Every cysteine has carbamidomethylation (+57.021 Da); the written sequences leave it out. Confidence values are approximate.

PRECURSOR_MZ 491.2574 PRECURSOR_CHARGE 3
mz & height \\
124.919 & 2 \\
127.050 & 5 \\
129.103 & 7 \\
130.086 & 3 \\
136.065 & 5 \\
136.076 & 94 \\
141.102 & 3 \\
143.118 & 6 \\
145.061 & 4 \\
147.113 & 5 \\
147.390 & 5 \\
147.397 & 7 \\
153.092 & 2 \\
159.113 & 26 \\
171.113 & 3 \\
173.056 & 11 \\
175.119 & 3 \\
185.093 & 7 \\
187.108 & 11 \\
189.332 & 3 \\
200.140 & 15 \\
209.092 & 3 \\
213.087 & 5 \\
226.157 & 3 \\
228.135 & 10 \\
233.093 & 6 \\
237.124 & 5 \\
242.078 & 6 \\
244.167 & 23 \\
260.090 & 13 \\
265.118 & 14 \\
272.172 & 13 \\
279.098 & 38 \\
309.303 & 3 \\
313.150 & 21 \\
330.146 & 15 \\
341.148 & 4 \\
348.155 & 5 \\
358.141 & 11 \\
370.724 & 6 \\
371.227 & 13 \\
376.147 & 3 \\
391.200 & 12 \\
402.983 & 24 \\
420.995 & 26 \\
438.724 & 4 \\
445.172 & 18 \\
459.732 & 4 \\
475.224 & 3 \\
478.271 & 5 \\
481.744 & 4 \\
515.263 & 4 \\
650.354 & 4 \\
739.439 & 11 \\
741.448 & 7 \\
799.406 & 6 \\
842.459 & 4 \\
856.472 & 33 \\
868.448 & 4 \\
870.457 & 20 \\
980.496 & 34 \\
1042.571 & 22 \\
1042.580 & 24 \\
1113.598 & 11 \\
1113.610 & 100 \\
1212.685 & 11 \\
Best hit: GDSVASVDMRPLPK (firm, 99%)
Modifications: none
Calculated monoisotopic mass: 1470.7501 Da
Precursor mass error: +0.2 ppm
Matched intensity: 33%
Cleavages seen: 9 of 13
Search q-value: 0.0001
Neutral mass: 1470.750 Da
Residues the ladder does not order: G1-D2, M9-L12
Peaks accounted for: y1-H2O (129.103), y1-NH3 (130.086), a2 (145.061), y1 (147.113), b2 (173.056), y2-H2O (226.157), b3-H2O (242.078), y2 (244.167), b3 (260.090), b4-H2O (341.148), y6^2 (371.227), y8^2 (478.271), y12^2 (650.354), y6 (741.448), y7 (856.472), y9 (1042.571), y10 (1113.610), y11 (1212.685)

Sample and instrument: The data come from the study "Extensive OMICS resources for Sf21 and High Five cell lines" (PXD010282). The study's record names Spodoptera frugiperda and Trichoplusia ni. The sample: strain: High Five; material: cells; extract: tryptic peptides, high pH reversed-phase prefractionated; method: MaxQuant Andromeda peak list, HCD FTMS. The peptides come from proteins digested with trypsin. These are deconvoluted peaks, so an ion of higher charge, the precursor included, can appear at its 1+ m/z.